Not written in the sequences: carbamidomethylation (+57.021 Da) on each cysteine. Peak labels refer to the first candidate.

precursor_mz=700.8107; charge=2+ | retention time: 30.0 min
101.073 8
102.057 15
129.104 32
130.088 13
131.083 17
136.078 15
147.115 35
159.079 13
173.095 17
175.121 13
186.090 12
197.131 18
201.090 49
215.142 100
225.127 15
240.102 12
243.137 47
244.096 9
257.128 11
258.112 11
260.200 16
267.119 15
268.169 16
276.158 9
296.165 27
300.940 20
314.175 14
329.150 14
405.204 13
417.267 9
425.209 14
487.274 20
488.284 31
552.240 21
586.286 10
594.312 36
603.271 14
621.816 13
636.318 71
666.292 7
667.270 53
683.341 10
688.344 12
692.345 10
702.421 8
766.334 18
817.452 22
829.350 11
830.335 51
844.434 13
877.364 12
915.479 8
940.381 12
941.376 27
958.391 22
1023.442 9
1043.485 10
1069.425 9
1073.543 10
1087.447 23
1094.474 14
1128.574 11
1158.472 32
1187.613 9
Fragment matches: 147.115: y1+ +K, 276.158: y2+ +E, 405.204: y3+ +E, 552.240: y4+ +M(ox), 667.270: y5+ +N(deam), 830.335: y6+ +Y, 958.391: y7+ +Q, 1087.447: y8+ +E, 1158.472: y9+ +A, 243.137: b2+ +EL, 314.175: b3+ +A, 129.104: y1-H2O+, 130.088: y1-NH3+, 603.271: y5-CH4SO+, 766.334: y6-CH4SO+, 940.381: y7-H2O+, 941.376: y7-NH3+, 1023.442: y8-CH4SO+, 1069.425: y8-H2O+, 1094.474: y9-CH4SO+, 225.127: b2-H2O+, 296.165: b3-H2O+, 425.209: b4-H2O+, 102.057: a1+, 215.142: a2+, 173.095: internal AE-CO, 201.090: internal AE, 240.102: internal EQ-H2O, 258.112: internal EQ, 329.150: internal AEQ, 101.073: immonium Q, 136.078: immonium Y
Peptide matches:
  ELAEQYN(deam)M(ox)EEK (0.98)
Modified residues: deamidation on N7 and oxidation on M8
Intensity explained: 60%
Backbone bonds with an ion: 9 of 10
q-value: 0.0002
Measured neutral mass: 1399.607 Da

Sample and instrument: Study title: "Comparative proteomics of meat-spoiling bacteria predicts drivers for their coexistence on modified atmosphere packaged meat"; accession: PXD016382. The sample: material: bacterial cells; medium: meat simulation medium; time: exponential growth phase. Digestion enzyme: trypsin. Fragment spectra were generated by HCD and measured on Q Exactive HF-X.